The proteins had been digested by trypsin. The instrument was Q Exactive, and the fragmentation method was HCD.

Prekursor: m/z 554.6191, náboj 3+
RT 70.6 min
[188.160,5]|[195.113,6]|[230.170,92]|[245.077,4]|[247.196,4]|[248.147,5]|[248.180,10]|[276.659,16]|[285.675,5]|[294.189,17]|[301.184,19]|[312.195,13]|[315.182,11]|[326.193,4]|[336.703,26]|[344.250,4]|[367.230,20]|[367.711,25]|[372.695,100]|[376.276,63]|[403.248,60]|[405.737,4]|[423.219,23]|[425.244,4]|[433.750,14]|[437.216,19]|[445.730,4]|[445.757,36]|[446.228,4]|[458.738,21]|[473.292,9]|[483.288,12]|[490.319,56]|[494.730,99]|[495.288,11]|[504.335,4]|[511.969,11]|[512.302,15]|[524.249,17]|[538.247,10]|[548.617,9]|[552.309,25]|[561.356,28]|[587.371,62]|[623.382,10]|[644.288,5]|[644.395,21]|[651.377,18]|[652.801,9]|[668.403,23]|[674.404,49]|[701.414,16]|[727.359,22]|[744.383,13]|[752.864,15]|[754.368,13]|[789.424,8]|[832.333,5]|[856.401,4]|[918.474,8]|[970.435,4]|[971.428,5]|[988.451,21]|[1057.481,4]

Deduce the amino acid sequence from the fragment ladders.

The precursor, m/z 554.6191 with charge state 3+, has neutral mass 1660.835 Da.

y series, C-terminal residue first, counted from water plus a proton (19.018):
y1 376.276: +357.258 = K(+229.16)
y2 490.319: +114.043 = N
y3 587.371: +97.052 = P
y4 674.404: +87.033 = S
y5 789.424: +115.020 = D
y6 918.474: +129.050 = E
Intact peptide (MH+) less the final y ion: 743.37 = a stretch of undetermined residues

Stepping through the b ions from the N-terminus, beginning from a proton (1.007):
b? 744.383: +743.376 = a stretch of undetermined residues
b? 988.451: +244.068 = tentatively D + E, order unknown

So far the sequence reads [743.376]EDSPNK[+229.1629], with masses in place of the unread parts.

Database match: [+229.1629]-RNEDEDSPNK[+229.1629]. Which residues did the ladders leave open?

[+229.1629]-RNED accounts for the 743.376 gap (calc. 743.377).
Calculated mass 1660.842 Da; observed 1660.835 Da.

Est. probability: 99%
Annotated peaks:
m/z 230.17: cleaved tag
m/z 245.08: ED internal
m/z 285.68: y(3)-NH3²⁺
m/z 294.19: y(3)²⁺
m/z 315.18: b(3)²⁺
m/z 372.70: b(4)²⁺
m/z 376.28: y(1)
m/z 437.22: b(5)²⁺
m/z 473.29: y(2)-NH3
m/z 483.29: b(2)-NH3
m/z 490.32: y(2)
m/z 494.73: b(6)²⁺
m/z 538.25: b(7)²⁺
m/z 548.62: precursor-H2O³⁺
m/z 587.37: y(3)
m/z 674.40: y(4)
m/z 727.36: b(4)-NH3
m/z 744.38: b(4)
m/z 789.42: y(5)
m/z 856.40: b(5)-NH3
m/z 918.47: y(6)
m/z 970.44: b(6)-H2O
m/z 971.43: b(6)-NH3
m/z 988.45: b(6)
m/z 1057.48: b(7)-H2O